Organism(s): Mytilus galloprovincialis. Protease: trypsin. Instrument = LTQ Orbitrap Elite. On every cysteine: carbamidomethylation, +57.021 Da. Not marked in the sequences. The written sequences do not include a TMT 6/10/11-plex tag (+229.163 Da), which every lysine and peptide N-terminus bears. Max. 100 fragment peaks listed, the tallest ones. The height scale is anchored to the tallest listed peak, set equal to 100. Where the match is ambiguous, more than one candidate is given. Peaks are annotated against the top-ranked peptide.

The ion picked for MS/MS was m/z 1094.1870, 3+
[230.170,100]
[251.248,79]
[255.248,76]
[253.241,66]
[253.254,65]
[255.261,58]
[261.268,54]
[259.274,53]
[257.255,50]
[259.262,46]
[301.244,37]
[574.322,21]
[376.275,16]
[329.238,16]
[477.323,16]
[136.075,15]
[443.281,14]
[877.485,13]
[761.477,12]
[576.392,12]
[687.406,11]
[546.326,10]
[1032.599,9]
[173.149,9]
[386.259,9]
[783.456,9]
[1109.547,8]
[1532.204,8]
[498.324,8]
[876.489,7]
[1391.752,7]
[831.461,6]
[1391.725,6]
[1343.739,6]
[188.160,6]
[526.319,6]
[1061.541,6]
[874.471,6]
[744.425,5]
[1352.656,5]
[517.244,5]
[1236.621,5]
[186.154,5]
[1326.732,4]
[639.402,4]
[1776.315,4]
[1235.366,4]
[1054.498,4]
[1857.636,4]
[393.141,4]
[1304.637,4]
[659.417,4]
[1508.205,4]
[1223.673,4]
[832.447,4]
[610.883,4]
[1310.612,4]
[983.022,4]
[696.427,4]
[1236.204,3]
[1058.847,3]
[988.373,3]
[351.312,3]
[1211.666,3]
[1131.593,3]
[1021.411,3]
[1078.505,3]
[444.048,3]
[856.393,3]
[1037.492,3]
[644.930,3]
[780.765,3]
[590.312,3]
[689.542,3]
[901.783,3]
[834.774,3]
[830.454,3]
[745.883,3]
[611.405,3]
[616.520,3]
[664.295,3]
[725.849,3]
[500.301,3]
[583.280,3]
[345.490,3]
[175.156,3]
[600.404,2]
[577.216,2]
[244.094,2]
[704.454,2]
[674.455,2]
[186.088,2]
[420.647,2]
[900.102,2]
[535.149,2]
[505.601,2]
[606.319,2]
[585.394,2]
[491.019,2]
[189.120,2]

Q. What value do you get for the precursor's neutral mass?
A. 3279.539 Da, calculated as (m/z − 1.00728) × 3.

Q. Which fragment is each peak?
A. 376.28 is y1 +K, 477.32 is y2 +T, 576.39 is y3 +V, 704.45 is y4 +Q, 761.48 is y5 +G, 1032.60 is y7 +RD, 329.24 is b1 +V, 386.26 is b2 +G, 443.28 is b3 +G, 574.32 is b4 +M, 687.41 is b5 +L, 744.43 is b6 +G, 831.46 is b7 +S, 1109.55 is b9 +YD, 1343.74 is y10-CH4SO, 301.24 is a1, 546.33 is a4, 136.08 is Imm-Y, 230.17 is cleaved tag

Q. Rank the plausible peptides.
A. VGGMLGSYDNEQYDDM(+15.99)IDRDGQVTK - near certain, 99%